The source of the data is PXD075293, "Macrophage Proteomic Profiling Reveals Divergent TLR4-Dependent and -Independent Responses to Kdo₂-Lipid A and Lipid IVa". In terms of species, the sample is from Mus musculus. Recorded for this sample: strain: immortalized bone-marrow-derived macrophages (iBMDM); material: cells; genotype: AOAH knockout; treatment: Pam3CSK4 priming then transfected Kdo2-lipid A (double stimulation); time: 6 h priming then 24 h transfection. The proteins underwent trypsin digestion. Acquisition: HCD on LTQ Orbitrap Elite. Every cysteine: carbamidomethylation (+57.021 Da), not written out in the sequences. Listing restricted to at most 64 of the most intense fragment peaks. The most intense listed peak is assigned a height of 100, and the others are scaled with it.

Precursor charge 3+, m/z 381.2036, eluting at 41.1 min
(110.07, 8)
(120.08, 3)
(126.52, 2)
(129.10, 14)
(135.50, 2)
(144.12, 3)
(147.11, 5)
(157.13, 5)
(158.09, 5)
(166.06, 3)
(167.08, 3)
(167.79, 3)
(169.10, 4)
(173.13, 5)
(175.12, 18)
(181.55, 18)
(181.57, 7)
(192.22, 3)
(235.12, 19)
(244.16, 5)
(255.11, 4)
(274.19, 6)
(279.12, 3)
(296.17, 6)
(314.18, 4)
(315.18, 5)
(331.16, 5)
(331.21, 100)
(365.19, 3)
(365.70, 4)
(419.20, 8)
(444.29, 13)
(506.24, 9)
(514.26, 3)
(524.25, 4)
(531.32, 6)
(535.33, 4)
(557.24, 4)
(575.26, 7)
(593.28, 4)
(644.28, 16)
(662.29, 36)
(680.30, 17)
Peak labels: y1 +R (175.12), y2 +V (274.19), y3 +G (331.21), y4 +I (444.29), y5 +S (531.32), b5 (524.25), y1-NH3 (158.09), y3-NH3 (314.18), b4-H2O (419.20), b5-H2O (506.24), b6-H2O (593.28), b7-H2O (680.30), Imm-H (110.07)
Best hit: EGIHSSSIGVR
Reliability: almost certain, 99%
PTMs: none; Monoisotopic mass: 1140.5887 Da; Precursor mass error: +0.2 ppm; Explained intensity: 50%; Cleavages seen: 6 of 10; Protein match: HEAT repeat-containing protein 3 (Heatr3, Q8BQM4); Neutral mass: 1140.589 Da